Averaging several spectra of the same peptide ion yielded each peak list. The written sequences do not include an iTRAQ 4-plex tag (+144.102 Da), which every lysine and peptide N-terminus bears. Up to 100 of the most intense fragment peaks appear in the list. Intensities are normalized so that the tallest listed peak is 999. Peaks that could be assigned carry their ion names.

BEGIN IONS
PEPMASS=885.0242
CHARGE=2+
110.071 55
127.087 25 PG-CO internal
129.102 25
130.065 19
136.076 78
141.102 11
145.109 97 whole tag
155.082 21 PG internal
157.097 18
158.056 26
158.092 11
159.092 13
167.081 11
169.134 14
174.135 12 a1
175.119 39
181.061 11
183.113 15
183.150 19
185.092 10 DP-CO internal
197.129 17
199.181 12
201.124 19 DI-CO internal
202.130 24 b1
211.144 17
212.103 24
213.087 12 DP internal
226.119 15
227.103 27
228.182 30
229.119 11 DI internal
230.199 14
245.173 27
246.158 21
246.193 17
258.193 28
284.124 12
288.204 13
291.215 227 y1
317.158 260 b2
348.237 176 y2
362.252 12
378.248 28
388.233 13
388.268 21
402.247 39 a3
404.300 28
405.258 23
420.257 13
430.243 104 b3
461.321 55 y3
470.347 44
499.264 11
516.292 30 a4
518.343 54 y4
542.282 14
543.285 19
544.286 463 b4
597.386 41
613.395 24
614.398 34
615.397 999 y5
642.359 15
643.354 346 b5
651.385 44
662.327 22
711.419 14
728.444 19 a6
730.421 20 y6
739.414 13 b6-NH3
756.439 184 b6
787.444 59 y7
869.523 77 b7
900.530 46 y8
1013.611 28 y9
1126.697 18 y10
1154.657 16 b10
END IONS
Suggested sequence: GDINVLLLGDPGLGK (very high)
Formula: C74[13C]6H137N19[15N]2O23 | Calculated mass: 1768.0338 Da | Cleavages seen: 14 of 14 | Stretches of unproven order: none

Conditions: The analysed material came from Plasmodium falciparum. Tandem mass spectra were obtained by HCD.